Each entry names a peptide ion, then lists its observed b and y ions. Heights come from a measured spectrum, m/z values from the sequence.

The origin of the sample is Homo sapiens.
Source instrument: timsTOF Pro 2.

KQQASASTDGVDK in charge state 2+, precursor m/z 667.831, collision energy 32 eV
634.304:15 = y6,
721.336:28 = y7,
792.373:28 = y8,
879.405:12 = y9,
950.443:14 = y10,
1073.522:100 = b11,
1078.501:35 = y11

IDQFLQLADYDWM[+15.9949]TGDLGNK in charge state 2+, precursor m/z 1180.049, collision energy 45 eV
318.177:100 = y3,
504.245:98 = b4,
617.329:100 = b5,
745.388:53 = b6,
858.472:57 = b7,
929.509:49 = b8,
1207.599:65 = b10,
1501.626:84 = y13

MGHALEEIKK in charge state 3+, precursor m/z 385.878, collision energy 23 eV
275.208:64 = y2,
326.128:33 = b3,
388.292:100 = y3,
397.165:40 = b4,
415.753:41 = y7^2,
484.282:84 = y8^2,
510.249:65 = b5,
512.793:71 = y9^2,
517.334:51 = y4,
639.292:59 = b6,
646.377:36 = y5,
759.461:61 = y6,
768.334:33 = b7,
830.498:67 = y7,
881.419:36 = b8